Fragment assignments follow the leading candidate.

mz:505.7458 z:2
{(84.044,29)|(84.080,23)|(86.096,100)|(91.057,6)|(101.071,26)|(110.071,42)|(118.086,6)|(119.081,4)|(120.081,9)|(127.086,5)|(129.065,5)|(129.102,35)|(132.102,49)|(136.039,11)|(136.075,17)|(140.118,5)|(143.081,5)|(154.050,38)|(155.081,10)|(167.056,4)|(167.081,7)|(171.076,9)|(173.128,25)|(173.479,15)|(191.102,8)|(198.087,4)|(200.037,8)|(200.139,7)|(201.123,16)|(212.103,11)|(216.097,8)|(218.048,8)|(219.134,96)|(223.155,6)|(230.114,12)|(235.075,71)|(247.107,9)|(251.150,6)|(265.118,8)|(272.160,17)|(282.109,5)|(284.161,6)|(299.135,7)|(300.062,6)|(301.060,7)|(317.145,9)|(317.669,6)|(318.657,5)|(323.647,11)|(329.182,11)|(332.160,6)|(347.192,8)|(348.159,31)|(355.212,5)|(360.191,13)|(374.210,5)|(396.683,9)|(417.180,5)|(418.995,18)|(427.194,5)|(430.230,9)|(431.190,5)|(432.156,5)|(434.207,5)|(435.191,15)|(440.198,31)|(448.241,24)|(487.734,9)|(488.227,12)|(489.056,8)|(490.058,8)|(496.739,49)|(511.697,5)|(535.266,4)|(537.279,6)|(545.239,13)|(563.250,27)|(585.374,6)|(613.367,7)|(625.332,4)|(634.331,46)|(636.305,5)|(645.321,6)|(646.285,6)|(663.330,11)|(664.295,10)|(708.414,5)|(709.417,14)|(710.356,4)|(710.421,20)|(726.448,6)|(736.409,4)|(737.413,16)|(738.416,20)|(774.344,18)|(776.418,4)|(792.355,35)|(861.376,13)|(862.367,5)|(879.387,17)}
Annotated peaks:
84.044  Imm-Q-NH3
86.096  Imm-L/I
101.071  Imm-Q
132.102  y1
171.076  b2-CH4SO
198.087  int(SQ-H2O)
201.123  y2-H2O
212.103  int(QT-H2O)
216.097  int(SQ)
219.134  y2
230.114  int(QT)
235.075  b2
284.161  b3-CH4SO
299.135  int(SQT-H2O)
317.145  int(SQT)
329.182  y3-H2O
347.192  y3
348.159  b3
417.180  b4-H2O
430.230  y4-H2O
435.191  b4
448.241  y4
496.739  precursor-H2O^2+
545.239  b5-H2O
563.250  b5
636.305  a6
645.321  y6-H2O
646.285  b6-H2O
663.330  y6
664.295  b6
774.344  b7-H2O
776.418  y7
792.355  b7
861.376  b8-H2O
862.367  b8-NH3
879.387  b8
Candidate peptides:
- SM[Oxidation]ISQTQSL (confidence 0.99)
Bonds covered: 7 of 8
Protein match: B-cell CLL/lymphoma 9-like protein (BCL9L, Q86UU0)
Position in protein: 471-479
Protein's organism: Homo sapiens
Precursor neutral mass: 1009.477 Da
Order taken from the database: S1-M2

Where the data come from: Sample organism: Homo sapiens. Sample preparation did not include digestion with a protease. These are HCD spectra acquired on Orbitrap Fusion.